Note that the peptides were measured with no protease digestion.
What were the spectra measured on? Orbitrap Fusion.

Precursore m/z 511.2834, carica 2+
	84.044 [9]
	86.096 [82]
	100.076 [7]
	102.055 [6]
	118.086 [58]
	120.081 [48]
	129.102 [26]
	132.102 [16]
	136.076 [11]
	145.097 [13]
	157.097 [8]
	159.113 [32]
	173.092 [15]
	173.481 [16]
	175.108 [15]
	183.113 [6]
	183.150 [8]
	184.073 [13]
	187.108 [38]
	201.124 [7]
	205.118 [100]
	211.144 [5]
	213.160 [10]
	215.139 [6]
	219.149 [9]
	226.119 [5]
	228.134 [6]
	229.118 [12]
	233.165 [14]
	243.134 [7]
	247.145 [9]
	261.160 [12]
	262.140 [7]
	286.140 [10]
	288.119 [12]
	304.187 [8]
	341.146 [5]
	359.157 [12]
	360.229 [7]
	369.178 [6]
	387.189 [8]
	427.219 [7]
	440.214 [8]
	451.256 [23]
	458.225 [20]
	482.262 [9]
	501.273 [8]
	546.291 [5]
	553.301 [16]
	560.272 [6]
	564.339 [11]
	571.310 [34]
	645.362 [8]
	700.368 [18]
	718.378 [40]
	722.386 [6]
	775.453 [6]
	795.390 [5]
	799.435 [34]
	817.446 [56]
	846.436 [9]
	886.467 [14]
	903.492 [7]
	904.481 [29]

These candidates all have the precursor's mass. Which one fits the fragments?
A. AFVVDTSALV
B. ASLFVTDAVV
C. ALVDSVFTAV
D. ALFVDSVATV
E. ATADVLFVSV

E

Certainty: confident
Annotation:
  86.096 Imm-L/I
  100.076 y1-H2O
  118.086 y1
  120.081 Imm-F
  145.097 a2
  173.092 b2
  187.108 y2-H2O
  205.118 y2
  213.160 internal-VL
  219.149 internal-FV-CO
  226.119 b3-H2O
  233.165 internal-LF-CO
  247.145 internal-FV
  261.160 internal-LF
  286.140 internal-ADV
  288.119 internal-TAD
  304.187 y3
  341.146 b4-H2O
  359.157 b4
  360.229 internal-VLF
  387.189 internal-TADV
  440.214 b5-H2O
  451.256 y4
  458.225 b5
  553.301 b6-H2O
  564.339 y5
  571.310 b6
  700.368 b7-H2O
  718.378 b7
  799.435 b8-H2O
  817.446 b8
  886.467 b9-H2O
  904.481 b9